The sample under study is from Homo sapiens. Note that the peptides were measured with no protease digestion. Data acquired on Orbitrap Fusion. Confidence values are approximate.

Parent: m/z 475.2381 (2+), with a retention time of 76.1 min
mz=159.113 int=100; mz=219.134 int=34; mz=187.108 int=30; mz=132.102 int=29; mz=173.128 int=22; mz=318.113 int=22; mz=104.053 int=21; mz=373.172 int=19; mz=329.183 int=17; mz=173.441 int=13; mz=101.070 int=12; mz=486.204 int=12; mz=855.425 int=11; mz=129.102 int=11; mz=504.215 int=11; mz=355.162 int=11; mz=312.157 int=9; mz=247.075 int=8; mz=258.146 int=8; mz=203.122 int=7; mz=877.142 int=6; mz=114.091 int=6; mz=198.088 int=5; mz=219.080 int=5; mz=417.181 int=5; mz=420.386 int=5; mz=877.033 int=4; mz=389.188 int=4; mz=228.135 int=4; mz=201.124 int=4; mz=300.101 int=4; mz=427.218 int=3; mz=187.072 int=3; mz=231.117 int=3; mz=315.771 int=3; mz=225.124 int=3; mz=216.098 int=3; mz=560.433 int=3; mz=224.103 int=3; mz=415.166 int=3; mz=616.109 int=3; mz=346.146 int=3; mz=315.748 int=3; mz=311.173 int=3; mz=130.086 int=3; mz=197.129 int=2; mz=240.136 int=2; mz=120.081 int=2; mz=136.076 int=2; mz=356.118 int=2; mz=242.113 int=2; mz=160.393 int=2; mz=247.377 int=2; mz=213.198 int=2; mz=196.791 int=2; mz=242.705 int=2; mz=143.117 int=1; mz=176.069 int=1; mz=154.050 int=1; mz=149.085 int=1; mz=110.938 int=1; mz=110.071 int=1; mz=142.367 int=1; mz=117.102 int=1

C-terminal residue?
Leucine or isoleucine, symbol L/I.

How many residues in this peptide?
A total of 9 residues.

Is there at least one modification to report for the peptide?
No, nothing to report.

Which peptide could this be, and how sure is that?
SVADMVQSI (0.99)

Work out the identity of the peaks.
Q immonium	101.070
M immonium	104.053
y1-H2O	114.091
y1	132.102
a2	159.113
internal AD	187.072
b2	187.108
internal QS-H2O	198.088
y2-H2O	201.124
internal MV-CO	203.122
internal QS	216.098
internal DM-CO	219.080
y2	219.134
internal VQ	228.135
internal MV	231.117
b3-H2O	240.136
internal DM	247.075
b3	258.146
internal ADM	318.113
y3-H2O	329.183
internal DMV	346.146
b4-H2O	355.162
b4	373.172
internal VADM	417.181
b5-H2O	486.204
b5	504.215